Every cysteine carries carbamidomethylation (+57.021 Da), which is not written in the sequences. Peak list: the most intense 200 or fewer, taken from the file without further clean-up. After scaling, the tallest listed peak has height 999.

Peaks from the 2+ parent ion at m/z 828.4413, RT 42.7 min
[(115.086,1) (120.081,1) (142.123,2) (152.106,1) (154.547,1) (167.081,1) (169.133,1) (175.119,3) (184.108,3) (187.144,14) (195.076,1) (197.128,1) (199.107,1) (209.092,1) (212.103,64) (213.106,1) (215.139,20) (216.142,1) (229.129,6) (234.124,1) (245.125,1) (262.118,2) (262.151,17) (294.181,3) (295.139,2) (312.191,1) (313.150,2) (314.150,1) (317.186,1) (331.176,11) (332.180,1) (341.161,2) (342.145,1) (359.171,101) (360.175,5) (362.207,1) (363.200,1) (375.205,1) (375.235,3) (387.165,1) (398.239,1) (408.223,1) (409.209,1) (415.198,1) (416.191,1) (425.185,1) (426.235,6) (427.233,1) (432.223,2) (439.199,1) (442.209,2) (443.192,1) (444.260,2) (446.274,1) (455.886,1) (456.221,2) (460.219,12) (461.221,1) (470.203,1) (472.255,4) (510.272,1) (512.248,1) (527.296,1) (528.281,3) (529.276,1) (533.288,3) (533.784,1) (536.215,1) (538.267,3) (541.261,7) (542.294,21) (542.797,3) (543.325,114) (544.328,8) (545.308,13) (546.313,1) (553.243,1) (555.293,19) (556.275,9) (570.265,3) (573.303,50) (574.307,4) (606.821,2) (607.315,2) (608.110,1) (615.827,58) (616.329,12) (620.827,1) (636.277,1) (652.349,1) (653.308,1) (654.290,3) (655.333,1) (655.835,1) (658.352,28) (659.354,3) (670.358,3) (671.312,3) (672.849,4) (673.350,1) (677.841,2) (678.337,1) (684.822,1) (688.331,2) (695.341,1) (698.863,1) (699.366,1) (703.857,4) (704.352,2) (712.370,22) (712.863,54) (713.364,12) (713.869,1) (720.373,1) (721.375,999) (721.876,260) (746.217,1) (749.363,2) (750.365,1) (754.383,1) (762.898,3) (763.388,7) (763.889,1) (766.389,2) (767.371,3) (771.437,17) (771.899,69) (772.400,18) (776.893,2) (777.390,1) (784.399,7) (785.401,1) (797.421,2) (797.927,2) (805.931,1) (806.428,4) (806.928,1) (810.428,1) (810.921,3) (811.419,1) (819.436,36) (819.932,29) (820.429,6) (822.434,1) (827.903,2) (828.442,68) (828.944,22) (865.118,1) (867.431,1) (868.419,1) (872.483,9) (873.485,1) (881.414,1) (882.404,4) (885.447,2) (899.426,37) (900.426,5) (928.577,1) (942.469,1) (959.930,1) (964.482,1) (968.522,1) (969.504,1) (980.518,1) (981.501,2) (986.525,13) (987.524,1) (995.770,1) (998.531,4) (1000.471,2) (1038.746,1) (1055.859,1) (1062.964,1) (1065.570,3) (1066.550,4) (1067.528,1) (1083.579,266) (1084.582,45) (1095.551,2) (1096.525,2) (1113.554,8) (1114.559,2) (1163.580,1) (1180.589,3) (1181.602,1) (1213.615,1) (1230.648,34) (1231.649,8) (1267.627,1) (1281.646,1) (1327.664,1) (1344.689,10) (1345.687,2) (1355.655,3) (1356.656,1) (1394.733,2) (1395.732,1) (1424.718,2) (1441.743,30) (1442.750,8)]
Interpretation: ITPNFPNTLDPAISR (0.99)
Calculated mass: 1654.8679 Da
Intensity explained: 94%
Measured neutral mass: 1654.868 Da
Order not fixed by the main ion series: none
Labelled peaks: 175.12 is y(1) | 262.15 is y(2) | 375.24 is y(3) | 446.27 is y(4) | 543.33 is y(5) | 658.35 is y(6) | 771.44 is y(7) | 872.48 is y(8) | 986.53 is y(9) | 1083.58 is y(10) | 542.29 is y(10)++ | 1230.65 is y(11) | 615.83 is y(11)++ | 1344.69 is y(12) | 672.85 is y(12)++ | 1441.74 is y(13) | 721.38 is y(13)++ | 771.90 is y(14)++ | 215.14 is b(2) | 312.19 is b(3) | 426.24 is b(4) | 573.30 is b(5) | 670.36 is b(6) | 784.40 is b(7) | 885.45 is b(8) | 998.53 is b(9) | 1113.55 is b(10) | 1281.65 is b(12) | 1394.73 is b(13) | 245.13 is y(2)-NH3 | 968.52 is y(9)-H2O | 969.50 is y(9)-NH3 | 1065.57 is y(10)-H2O | 1066.55 is y(10)-NH3 | 533.29 is y(10)-H2O++ | 533.78 is y(10)-NH3++ | 1213.62 is y(11)-NH3 | 606.82 is y(11)-H2O++ | 1327.66 is y(12)-NH3 | 1424.72 is y(13)-NH3 | 712.37 is y(13)-H2O++ | 712.86 is y(13)-NH3++ | 762.90 is y(14)-H2O++ | 763.39 is y(14)-NH3++ | 197.13 is b(2)-H2O | 294.18 is b(3)-H2O | 408.22 is b(4)-H2O | 409.21 is b(4)-NH3 | 555.29 is b(5)-H2O | 556.28 is b(5)-NH3 | 652.35 is b(6)-H2O | 766.39 is b(7)-H2O | 767.37 is b(7)-NH3 | 867.43 is b(8)-H2O | 868.42 is b(8)-NH3 | 980.52 is b(9)-H2O | 981.50 is b(9)-NH3 | 1095.55 is b(10)-H2O | 1096.53 is b(10)-NH3 | 187.14 is a(2) | 398.24 is a(4) | 545.31 is a(5) | 819.44 is p-H2O++ | 828.44 is p++ | 184.11 is int(PN-CO) | 199.11 is int(TP) | 212.10 is int(PN) | 234.12 is int(NF-CO) | 262.12 is int(NF) | 295.14 is int(TPN-H2O) | 313.15 is int(TPN) | 359.17 is int(PNF) | 456.22 is int(PNFP) | 460.22 is int(TPNF) | 541.26 is int(PNTLD) | 570.27 is int(PNFPN) | 671.31 is int(PNFPNT) | 120.08 is imm(F) | 213.11 is int(PN) isotope | 216.14 is b(2) isotope | 360.18 is int(PNF) isotope | 461.22 is int(TPNF) isotope | 542.80 is y(10)++ isotope | 544.33 is y(5) isotope | 546.31 is a(5) isotope | 574.31 is b(5) isotope | 616.33 is y(11)++ isotope | 659.35 is y(6) isotope | 673.35 is y(12)++ isotope | 713.36 is y(13)-NH3++ isotope | 713.87 is y(13)-NH3++ 2nd isotope | 721.88 is y(13)++ isotope | 763.89 is y(14)-NH3++ isotope | 772.40 is y(14)++ isotope | 785.40 is b(7) isotope | 819.93 is p-H2O++ isotope | 820.43 is p-H2O++ 2nd isotope | 828.94 is p++ isotope | 873.49 is y(8) isotope | 987.52 is y(9) isotope | 1084.58 is y(10) isotope | 1114.56 is b(10) isotope | 1231.65 is y(11) isotope | 1345.69 is y(12) isotope | 1395.73 is b(13) isotope | 1442.75 is y(13) isotope

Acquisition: Sample details: run type: standard. MS2 fragmentation method: HCD. Source: synthetic peptides.